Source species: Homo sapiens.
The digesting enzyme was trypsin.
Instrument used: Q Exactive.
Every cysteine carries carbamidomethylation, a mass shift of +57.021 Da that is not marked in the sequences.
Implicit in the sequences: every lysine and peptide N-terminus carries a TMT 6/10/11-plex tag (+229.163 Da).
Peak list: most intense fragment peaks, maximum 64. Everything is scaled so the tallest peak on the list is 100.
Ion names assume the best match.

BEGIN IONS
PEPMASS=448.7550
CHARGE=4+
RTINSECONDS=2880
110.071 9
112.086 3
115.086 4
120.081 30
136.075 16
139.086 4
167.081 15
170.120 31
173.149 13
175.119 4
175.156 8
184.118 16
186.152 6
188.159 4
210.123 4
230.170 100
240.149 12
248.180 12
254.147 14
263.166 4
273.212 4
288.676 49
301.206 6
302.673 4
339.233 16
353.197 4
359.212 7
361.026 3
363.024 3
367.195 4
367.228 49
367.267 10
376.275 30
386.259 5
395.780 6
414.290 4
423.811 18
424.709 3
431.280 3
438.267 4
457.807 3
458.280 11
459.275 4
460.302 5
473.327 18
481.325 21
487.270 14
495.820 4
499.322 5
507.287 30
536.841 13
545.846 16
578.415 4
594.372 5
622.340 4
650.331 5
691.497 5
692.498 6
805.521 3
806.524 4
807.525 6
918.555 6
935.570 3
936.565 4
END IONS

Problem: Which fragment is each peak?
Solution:
  376.28 y1 +K
  367.27 y2^2+ +K
  423.81 y3^2+ +I
  481.33 y4^2+ +D
  545.85 y5^2+ +E
  594.37 y6^2+ +P
  367.23 b1 +H
  184.12 b1^2+
  438.27 b2 +A
  536.84 y5-H2O^2+
  507.29 b3-H3PO4
  254.15 b3-H3PO4^2+
  302.67 b4-H3PO4^2+
  367.20 b5-H3PO4^2+
  424.71 b6-H3PO4^2+
  339.23 a1
  110.07 immonium H
  230.17 cleaved tag

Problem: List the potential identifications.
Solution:
1. HAS(+79.97)PEDIKK (99%)

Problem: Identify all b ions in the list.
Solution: b1 and b2.

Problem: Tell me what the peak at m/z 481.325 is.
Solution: m/z 481.325 represents y4^2+, namely the last 4 residues (DIKK), charge 2+.

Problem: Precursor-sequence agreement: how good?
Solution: Compared with the calculated m/z (448.7548), the error amounts to +0.5 ppm.